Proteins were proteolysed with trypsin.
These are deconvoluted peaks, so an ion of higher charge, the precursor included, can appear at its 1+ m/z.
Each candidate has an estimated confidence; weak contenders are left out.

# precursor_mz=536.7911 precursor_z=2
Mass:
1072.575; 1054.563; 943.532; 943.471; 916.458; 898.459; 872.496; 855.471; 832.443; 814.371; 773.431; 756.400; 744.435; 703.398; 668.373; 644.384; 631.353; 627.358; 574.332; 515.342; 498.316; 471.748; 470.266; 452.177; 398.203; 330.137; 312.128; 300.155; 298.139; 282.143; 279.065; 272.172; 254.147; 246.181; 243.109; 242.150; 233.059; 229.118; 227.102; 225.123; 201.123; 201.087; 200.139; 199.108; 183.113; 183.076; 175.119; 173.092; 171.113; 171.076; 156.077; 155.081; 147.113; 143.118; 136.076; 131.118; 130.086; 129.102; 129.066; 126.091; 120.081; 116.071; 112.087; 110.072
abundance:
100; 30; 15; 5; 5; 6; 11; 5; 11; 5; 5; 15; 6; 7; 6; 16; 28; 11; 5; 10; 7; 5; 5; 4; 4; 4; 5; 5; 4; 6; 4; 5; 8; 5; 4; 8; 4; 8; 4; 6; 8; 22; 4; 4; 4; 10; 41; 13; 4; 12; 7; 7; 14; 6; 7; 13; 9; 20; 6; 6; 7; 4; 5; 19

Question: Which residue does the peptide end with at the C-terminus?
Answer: Arginine, written R.

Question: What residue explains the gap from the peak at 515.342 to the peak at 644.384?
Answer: They sit 129.042 apart, and that matches glutamate (E) (residue mass 129.043).

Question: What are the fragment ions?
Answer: 1072.575 is prec | 175.119 is y1 | 201.087 is b2 | 644.384 is y5 | 943.532 is y8 | 756.400 is y6-NH3 | 173.092 is a2 | 872.496 is y7 | 627.358 is y5-NH3 | 515.342 is y4 | 183.076 is b2-H2O | 498.316 is y4-NH3 | 282.143 is b3-H2O | 898.459 is b8 | 112.087 is immonium R-NH3 | 773.431 is y6 | 855.471 is y7-NH3 | 300.155 is b3

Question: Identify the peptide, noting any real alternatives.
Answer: EAVEEALRR
Probability correct: 0.99

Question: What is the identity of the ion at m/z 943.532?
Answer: m/z 943.532, ion y8, the last 8 residues (AVEEALRR), charge 1+.

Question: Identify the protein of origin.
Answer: Dynamin-like GTPase OPA1, mitochondrial (LOC118276643, A0A9R0E016, Spodoptera frugiperda), residues 699 to 707; it is shared, with other genes numbering 1.

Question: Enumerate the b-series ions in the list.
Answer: b2, b3 and b8.